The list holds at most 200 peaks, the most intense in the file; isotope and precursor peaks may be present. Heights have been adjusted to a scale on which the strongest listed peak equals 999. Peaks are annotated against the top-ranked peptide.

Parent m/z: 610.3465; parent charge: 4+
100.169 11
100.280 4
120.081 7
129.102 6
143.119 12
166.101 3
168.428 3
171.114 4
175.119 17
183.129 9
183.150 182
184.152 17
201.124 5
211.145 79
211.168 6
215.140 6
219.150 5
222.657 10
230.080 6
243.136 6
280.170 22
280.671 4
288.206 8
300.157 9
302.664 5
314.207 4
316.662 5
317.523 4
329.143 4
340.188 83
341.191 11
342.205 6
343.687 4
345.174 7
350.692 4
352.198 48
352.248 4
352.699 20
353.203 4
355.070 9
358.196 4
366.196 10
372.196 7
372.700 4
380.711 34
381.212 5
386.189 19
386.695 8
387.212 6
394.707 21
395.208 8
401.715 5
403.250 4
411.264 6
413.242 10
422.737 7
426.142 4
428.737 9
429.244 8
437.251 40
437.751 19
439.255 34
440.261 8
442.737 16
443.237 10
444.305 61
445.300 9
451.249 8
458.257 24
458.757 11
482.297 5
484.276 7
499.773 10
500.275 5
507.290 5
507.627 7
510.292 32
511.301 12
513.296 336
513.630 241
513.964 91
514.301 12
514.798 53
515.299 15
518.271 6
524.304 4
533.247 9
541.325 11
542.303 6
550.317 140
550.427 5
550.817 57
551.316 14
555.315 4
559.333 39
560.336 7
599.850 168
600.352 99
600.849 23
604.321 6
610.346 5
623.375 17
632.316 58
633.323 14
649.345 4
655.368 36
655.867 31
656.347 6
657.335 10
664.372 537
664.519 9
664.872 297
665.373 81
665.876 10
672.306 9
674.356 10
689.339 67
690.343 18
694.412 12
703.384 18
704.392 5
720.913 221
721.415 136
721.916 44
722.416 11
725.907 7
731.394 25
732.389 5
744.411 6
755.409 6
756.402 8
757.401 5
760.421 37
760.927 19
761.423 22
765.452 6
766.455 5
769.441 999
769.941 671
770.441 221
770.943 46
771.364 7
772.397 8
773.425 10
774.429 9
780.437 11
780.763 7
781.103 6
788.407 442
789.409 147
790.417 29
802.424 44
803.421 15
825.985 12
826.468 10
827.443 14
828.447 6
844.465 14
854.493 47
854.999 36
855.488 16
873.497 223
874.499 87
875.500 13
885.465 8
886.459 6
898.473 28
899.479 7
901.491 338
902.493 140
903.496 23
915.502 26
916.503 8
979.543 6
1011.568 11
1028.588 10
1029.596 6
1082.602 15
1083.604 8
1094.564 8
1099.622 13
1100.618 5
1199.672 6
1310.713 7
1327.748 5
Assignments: 120.081 imm(F), 143.119 internal GI-CO, 171.114 internal GI, 175.119 y1, 183.150 internal IP-CO, 184.152 internal IP-CO isotope, 211.145 internal IP, 215.140 internal IE-CO, 219.150 a2, 222.657 y3²⁺, 230.080 internal DN, 243.136 internal IE, 280.170 y4²⁺, 280.671 y4²⁺ isotope, 288.206 y2, 300.157 internal EVA, 316.662 b5²⁺, 329.143 internal DNV, 340.188 internal PIE, 341.191 internal PIE isotope, 342.205 internal IEV, 366.196 b6²⁺, 394.707 b7²⁺, 395.208 b7²⁺ isotope, 403.250 b3, 413.242 internal IEVA, 422.737 y7²⁺, 439.255 internal PIEV, 440.261 internal PIEV isotope, 442.737 b8-NH3²⁺, 443.237 b8-NH3²⁺ isotope, 444.305 y3, 451.249 b8²⁺, 458.257 y8²⁺, 458.757 y8²⁺ isotope, 499.773 b9²⁺, 500.275 b9²⁺ isotope, 510.292 internal PIEVA, 513.296 y14³⁺, 513.630 y14³⁺ isotope, 513.964 y14³⁺ 2nd isotope, 514.301 y14³⁺ 3rd isotope, 514.798 y9²⁺, 515.299 y9²⁺ isotope, 518.271 b4, 533.247 internal FRDN, 541.325 y4-H2O, 542.303 y4-NH3, 550.317 y10²⁺, 550.817 y10²⁺ isotope, 551.316 y10²⁺ 2nd isotope, 559.333 y4, 560.336 y4 isotope, 599.850 y11²⁺, 600.352 y11²⁺ isotope, 600.849 y11²⁺ 2nd isotope, 604.321 a5, 610.346 precursor⁴⁺, 623.375 internal PIEVAI, 632.316 b5, 633.323 b5 isotope, 655.368 y12-H2O²⁺, 655.867 y12-H2O²⁺ isotope, 656.347 y5-H2O, 657.335 y5-NH3, 664.372 y12²⁺, 664.872 y12²⁺ isotope, 665.373 y12²⁺ 2nd isotope, 665.876 y12²⁺ 3rd isotope, 674.356 y5, 720.913 y13²⁺, 721.415 y13²⁺ isotope, 721.916 y13²⁺ 2nd isotope, 722.416 y13²⁺ 3rd isotope, 756.402 y6-NH3, 757.401 y6-NH3 isotope, 769.441 y14²⁺, 769.941 y14²⁺ isotope, 770.441 y14²⁺ 2nd isotope, 770.943 y14²⁺ 3rd isotope, 773.425 y6, 774.429 y6 isotope, 780.437 y21³⁺, 788.407 b7, 789.409 b7 isotope, 790.417 b7 2nd isotope, 825.985 y15²⁺, 827.443 y7-NH3, 828.447 y7-NH3 isotope, 844.465 y7, 854.493 y16²⁺, 854.999 y16²⁺ isotope, 873.497 a8, 874.499 a8 isotope, 875.500 a8 2nd isotope, 898.473 y8-NH3, 899.479 y8-NH3 isotope, 901.491 b8, 902.493 b8 isotope, 903.496 b8 2nd isotope, 915.502 y8, 916.503 y8 isotope, 1011.568 y9-NH3, 1028.588 y9, 1029.596 y9 isotope, 1082.602 y10-NH3, 1083.604 y10-NH3 isotope, 1099.622 y10, 1100.618 y10 isotope, 1310.713 y12-NH3, 1327.748 y12
Hits:
1. VFRDNVGIPIEVAIAAVDDRLR - 99%
Modifications: none
Theoretical neutral mass: 2437.3441 Da
Mass error: +5.2 ppm
Intensity explained: 90%
Bonds covered: 20 of 21
Precursor neutral mass: 2437.357 Da
Residues the ladder does not order: F2-R3

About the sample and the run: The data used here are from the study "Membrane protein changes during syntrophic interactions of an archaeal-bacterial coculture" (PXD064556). Species listed for the study: Nitratidesulfovibrio vulgaris str. Hildenborough and Methanococcus maripaludis S2. Recorded for this sample: treatment: monoculture; material: whole cells; medium: CCMA medium, anaerobic, 37 °C; time: stationary phase. Digestion: trypsin. Fragmentation by HCD; spectra measured on Orbitrap Exploris 480.